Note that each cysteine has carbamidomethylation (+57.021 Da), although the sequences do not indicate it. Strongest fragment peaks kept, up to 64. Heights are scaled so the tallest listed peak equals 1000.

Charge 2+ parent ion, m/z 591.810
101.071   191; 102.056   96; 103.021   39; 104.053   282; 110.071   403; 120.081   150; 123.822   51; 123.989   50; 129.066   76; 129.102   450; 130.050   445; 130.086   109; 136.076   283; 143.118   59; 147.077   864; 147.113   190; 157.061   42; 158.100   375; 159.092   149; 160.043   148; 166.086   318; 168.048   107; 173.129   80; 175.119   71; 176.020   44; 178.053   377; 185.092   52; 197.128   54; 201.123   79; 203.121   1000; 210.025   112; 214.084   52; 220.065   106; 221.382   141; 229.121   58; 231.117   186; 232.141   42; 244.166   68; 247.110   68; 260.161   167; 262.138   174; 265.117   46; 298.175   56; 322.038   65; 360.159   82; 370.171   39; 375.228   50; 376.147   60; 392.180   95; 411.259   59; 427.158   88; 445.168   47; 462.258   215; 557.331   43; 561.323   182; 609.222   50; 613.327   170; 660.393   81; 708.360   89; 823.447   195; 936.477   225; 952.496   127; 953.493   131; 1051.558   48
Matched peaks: y1 at 147.11, y2 at 262.14, y3 at 375.23, y4 at 462.26, y5 at 561.32, y6 at 660.39, y7 at 823.45, y8 at 952.50, y9 at 1051.56, b2 at 231.12, b3 at 360.16, y1-18 at 129.10, y1-17 at 130.09, a2 at 203.12, int VEY at 392.18, immonium E at 102.06, immonium M at 104.05, immonium Y at 136.08, y8 13C at 953.49
Peptide matches:
  MVEYVVSLDK | 99%
PTMs: none; Theoretical neutral mass: 1181.6002 Da; Share of listed intensity explained: 40%; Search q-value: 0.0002; Neutral mass: 1181.605 Da; Order not shown by the fragments: none

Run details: Cleavage enzyme: trypsin. Data were collected on Orbitrap Fusion. Where isotope peaks gave a fragment's charge, it was converted to its singly charged m/z.